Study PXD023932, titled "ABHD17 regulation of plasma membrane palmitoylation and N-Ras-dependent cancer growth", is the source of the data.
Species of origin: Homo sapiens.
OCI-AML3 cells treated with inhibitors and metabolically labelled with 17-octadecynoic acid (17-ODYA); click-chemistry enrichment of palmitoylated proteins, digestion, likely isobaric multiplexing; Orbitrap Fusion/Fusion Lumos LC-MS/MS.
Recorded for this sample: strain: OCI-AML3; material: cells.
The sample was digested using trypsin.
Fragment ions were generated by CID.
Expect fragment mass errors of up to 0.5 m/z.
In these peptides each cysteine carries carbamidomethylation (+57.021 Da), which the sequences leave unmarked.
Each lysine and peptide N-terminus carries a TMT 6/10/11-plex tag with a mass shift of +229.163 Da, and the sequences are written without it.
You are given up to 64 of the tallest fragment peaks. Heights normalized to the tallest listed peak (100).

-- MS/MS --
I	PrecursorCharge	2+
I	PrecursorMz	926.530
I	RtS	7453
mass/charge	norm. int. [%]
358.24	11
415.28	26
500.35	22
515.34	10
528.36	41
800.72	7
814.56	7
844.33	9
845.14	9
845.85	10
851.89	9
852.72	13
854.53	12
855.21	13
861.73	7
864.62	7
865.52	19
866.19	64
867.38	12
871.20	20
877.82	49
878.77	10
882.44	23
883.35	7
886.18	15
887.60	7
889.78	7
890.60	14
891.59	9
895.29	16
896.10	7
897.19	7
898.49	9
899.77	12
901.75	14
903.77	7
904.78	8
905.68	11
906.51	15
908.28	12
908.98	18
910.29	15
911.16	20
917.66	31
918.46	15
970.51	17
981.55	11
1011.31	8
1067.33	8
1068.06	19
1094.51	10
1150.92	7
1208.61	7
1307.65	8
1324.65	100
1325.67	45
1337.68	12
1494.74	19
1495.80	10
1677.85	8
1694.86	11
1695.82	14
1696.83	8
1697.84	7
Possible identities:
1. QGLPQEVLNENLLR | confident
Modifications: only the fixed ones
Chemical formula: C78[13C]4H139N22[15N]O25
Monoisotopic mass: 1851.0417 Da
Intensity explained: 45%
Cleavages seen: 9 of 13
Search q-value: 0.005
Protein: Alpha-S1-casein (CSN1S1, P02662)
Location: 24-37
Order not shown by the fragments: P4-E6, N11-L13
Assignments:
y4: 515.34
y8: 970.51
y11: 1324.65
y13: 1494.74
b1: 358.24
b2: 415.28
b3: 528.36
b6: 882.44
b7: 981.55
b8: 1094.51
b9: 1208.61
b10: 1337.68
b13: 1677.85
y11-NH3: 1307.65
b6-H2O: 864.62
b6-NH3: 865.52
a3: 500.35
a6: 854.53
p-H2O²⁺: 917.66
b6 M+1: 883.35
y11 M+1: 1325.67
y13 M+1: 1495.80